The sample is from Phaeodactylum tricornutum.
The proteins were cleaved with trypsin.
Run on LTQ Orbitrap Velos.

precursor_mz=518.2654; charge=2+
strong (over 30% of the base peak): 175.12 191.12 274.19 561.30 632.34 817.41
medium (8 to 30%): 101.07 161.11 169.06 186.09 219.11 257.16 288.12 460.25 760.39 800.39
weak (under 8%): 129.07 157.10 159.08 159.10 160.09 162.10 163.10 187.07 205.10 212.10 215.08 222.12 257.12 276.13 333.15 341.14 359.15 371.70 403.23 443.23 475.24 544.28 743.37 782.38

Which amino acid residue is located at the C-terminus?
Arginine, written R.

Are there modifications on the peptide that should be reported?
Modifications to report: none.

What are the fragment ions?
175.12 = y1 +R, 274.19 = y2 +V, 403.23 = y3 +E, 460.25 = y4 +G, 561.30 = y5 +T, 632.34 = y6 +A, 760.39 = y7 +Q, 817.41 = y8 +G, 219.11 = b2 +AF, 276.13 = b3 +G, 257.16 = y2-17, 443.23 = y4-17, 544.28 = y5-17, 743.37 = y7-17, 371.70 = y7-18^2+, 800.39 = y8-17, 191.12 = a2, 159.08 = int TG, 169.06 = int GE-18, 186.09 = int GQ, 187.07 = int GE, 205.10 = int FG, 257.12 = int GQA, 288.12 = int TGE, 333.15 = int FGQ, 359.15 = int ATGE, 101.07 = imm. Q

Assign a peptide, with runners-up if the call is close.
AFGQATGEVR
Estimated probability: 99%